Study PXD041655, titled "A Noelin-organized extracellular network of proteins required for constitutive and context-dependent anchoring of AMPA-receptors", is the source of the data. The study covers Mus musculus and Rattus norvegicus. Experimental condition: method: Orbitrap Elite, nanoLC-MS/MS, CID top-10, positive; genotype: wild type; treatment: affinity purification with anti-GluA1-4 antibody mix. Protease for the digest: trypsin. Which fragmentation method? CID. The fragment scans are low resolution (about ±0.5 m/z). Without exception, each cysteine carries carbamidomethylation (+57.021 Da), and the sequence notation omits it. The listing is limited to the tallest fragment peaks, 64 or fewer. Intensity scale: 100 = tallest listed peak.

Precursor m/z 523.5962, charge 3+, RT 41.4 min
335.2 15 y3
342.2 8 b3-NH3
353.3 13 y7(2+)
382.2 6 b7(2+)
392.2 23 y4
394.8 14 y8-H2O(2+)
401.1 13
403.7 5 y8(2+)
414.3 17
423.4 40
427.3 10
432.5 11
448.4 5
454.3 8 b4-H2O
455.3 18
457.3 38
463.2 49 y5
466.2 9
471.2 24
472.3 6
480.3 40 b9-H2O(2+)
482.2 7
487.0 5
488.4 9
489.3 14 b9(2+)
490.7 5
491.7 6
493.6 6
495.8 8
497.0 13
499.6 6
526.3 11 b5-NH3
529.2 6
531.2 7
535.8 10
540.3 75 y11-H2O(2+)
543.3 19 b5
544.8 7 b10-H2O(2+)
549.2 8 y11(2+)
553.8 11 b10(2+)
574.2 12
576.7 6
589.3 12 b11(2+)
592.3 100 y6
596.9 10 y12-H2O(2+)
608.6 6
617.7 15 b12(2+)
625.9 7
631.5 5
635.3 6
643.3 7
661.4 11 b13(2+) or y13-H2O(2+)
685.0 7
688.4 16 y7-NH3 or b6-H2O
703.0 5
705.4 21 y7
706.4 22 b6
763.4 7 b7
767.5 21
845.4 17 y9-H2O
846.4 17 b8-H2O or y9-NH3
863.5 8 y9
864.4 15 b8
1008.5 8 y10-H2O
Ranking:
  QTEIAYGTLEAGSTK	very high
PTMs: none; Formula: C67H109N17O26; Precursor mass error: -3.9 ppm; Intensity explained: 63%; Cleavages seen: 9 of 14; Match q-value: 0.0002; Neutral mass: 1567.767 Da; Order not fixed by the main ion series: Q1-I4, S13-K15